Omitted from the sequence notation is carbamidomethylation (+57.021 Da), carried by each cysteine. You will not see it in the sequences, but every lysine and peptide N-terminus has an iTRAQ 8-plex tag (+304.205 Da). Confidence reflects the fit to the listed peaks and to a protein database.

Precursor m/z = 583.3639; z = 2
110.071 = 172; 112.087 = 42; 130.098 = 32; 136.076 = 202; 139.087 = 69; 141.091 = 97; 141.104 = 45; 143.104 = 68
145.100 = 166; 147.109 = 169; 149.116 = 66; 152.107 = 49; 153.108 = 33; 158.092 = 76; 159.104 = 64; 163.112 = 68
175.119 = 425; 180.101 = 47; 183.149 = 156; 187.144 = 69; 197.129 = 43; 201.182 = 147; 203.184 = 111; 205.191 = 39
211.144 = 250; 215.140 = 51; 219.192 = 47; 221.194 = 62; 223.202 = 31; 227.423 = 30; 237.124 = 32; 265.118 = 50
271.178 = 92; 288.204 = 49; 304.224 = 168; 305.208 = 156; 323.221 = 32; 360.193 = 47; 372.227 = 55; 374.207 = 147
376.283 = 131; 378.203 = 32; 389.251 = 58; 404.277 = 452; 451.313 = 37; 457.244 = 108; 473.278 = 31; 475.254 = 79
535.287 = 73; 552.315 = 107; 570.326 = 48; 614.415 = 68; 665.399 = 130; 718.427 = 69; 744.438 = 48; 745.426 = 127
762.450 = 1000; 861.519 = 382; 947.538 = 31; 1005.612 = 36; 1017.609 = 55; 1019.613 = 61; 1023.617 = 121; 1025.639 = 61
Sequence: VPLYTLR
Est. probability: 99%
PTMs: only the fixed ones; Elemental formula: C48[13C]7H92N13[15N]O13; Mass error: -3.5 ppm; Explained intensity: 58%; Bonds covered: 6 of 6; Precursor neutral mass: 1164.713 Da; Stretches of unproven order: none
Peak annotations:
175.119: y1
288.204: y2
389.251: y3
552.315: y4
665.399: y5
762.450: y6
404.277: b1
614.415: b3
158.092: y1-NH3
271.178: y2-NH3
372.227: y3-NH3
535.287: y4-NH3
744.438: y6-H2O
745.426: y6-NH3
376.283: a1
183.149: int(PL-CO)
187.144: int(TL-CO)
197.129: int(TL-H2O)
211.144: int(PL)
215.140: int(TL)
237.124: int(YT-CO)
265.118: int(YT)
360.193: int(LYT-H2O)
374.207: int(PLY)
378.203: int(LYT)
475.254: int(PLYT)
112.087: imm(R-NH3)
136.076: imm(Y)

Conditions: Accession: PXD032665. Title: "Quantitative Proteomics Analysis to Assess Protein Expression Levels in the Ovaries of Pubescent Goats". Material from Capra hircus was analysed. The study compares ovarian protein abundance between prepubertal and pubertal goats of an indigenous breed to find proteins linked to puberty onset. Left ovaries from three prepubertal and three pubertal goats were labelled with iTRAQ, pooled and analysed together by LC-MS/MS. For digestion, trypsin was used. Acquired on Q Exactive HF.